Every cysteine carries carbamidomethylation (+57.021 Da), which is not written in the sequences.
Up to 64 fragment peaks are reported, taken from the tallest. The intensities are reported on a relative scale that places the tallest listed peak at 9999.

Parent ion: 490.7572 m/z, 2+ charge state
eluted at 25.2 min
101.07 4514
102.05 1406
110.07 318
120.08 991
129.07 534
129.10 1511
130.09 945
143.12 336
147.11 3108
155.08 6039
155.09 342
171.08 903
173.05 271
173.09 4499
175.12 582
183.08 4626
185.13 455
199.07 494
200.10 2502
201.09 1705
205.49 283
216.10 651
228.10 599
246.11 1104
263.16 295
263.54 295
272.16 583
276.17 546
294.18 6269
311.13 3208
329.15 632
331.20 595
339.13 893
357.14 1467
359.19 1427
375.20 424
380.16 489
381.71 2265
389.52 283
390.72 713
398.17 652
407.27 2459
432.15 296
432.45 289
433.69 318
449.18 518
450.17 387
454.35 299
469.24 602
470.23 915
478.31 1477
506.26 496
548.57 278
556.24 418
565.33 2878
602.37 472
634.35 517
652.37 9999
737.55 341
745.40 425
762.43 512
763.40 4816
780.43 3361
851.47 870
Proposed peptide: EAQSSALFK [99%]
PTMs: none
Elemental formula: C43H69N11O15
Calculated monoisotopic mass: 979.4975 Da
Precursor mass error: +2.4 ppm
Intensity explained: 75%
Protein: Nesprin-1 (SYNE1, Q8NF91)
Location: 844-852
Taxon: Homo sapiens
Residues whose order the peaks leave open: E1-A2, S5-A6
Fragment annotation: 147.11 is y1 | 294.18 is y2 | 407.27 is y3 | 565.33 is y5 | 652.37 is y6 | 780.43 is y7 | 390.72 is y7 2+ | 201.09 is b2 | 329.15 is b3 | 129.10 is y1-H2O | 130.09 is y1-NH3 | 276.17 is y2-H2O | 634.35 is y6-H2O | 763.40 is y7-NH3 | 381.71 is y7-H2O 2+ | 183.08 is b2-H2O | 311.13 is b3-H2O | 398.17 is b4-H2O | 556.24 is b6-H2O | 102.05 is a1 | 173.09 is a2 | 185.13 is internal-AL | 200.10 is internal-AQ | 216.10 is internal-QS | 228.10 is internal-SSA-H2O | 246.11 is internal-SSA | 272.16 is internal-SAL | 359.19 is internal-SSAL | 101.07 is Imm-Q | 120.08 is Imm-F

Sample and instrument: Species of origin: Homo sapiens. enzyme=trypsin. Method used for fragmentation: HCD.